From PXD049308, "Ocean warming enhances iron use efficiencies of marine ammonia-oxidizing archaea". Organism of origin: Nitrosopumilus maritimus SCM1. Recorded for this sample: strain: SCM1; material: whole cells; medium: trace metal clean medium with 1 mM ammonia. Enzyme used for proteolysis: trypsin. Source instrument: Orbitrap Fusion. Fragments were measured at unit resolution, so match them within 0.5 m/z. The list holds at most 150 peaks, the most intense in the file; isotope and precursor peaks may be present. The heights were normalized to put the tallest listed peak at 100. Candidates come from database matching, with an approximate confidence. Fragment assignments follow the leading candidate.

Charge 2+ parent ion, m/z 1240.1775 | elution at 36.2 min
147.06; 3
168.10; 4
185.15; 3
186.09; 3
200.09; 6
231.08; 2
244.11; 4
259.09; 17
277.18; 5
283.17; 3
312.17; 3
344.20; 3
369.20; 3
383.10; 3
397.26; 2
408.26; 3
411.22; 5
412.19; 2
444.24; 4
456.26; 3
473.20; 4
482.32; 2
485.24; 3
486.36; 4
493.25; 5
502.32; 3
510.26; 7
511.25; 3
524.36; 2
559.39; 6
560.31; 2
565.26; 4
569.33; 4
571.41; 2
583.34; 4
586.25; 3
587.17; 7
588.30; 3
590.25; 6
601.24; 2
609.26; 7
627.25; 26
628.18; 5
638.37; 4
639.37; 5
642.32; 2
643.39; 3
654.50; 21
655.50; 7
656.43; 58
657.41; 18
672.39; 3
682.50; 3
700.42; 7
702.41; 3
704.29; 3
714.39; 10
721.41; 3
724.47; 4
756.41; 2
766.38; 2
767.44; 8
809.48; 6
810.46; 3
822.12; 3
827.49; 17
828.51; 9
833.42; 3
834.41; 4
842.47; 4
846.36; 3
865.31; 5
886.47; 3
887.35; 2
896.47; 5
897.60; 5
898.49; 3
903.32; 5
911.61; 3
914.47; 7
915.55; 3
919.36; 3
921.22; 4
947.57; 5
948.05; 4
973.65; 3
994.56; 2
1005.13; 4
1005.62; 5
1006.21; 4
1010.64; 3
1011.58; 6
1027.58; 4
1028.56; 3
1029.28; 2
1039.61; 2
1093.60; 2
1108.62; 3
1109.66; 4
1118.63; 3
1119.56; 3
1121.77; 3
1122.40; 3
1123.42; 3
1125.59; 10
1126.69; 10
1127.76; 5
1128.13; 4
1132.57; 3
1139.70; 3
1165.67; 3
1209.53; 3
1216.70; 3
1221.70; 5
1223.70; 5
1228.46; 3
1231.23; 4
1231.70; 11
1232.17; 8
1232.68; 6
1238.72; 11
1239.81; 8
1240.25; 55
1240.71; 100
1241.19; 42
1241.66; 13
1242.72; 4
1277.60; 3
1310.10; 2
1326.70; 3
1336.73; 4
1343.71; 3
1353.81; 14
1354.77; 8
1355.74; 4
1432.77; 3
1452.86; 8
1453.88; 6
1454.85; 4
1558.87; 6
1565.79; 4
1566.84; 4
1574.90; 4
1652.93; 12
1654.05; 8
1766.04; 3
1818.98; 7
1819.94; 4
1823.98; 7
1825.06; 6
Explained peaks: y1 = 147.06, y4 = 502.32, y5 = 559.39, y6 = 656.43, y8 = 897.60, y9 = 1011.58, y10 = 1125.59, y12 = 1353.81, y13 = 1452.86, y15 = 1652.93, y16 = 1766.04, y17^2+ = 947.57, y18^2+ = 1005.13, b5 = 586.25, b6 = 714.39, b7 = 827.49, b8 = 914.47, b9 = 1027.58, b10 = 1126.69, b16 = 1823.98, y6-18 = 638.37, y6-17 = 639.37, y7-17 = 767.44, y9-17 = 994.56, y11-17 = 1221.70, b7-18 = 809.48, b8-18 = 896.47, b9-17 = 1010.64, b10-17 = 1109.66, b11-18 = 1223.70, a8 = 886.47, parent-18^2+ = 1231.23, y5 13C = 560.31, y6 13C = 657.41, b7 13C = 828.51, y8 13C = 898.49, b8 13C = 915.55, b10 13C = 1127.76, y13 13C = 1453.88, y15 13C = 1654.05, b16 13C = 1825.06
Assignment: ILEDDKISLVDLNNLQPGQQVK
Reliability: 99%
Modified residues: none
Chemical formula: C108H183N29O37
Calculated mass: 2478.3330 Da
Backbone bonds with an ion: 14 of 21
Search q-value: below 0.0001
Organism: Nitrosopumilus maritimus
Order not fixed by the main ion series: I1-D4, D11-L12, L15-Q16, Q19-V21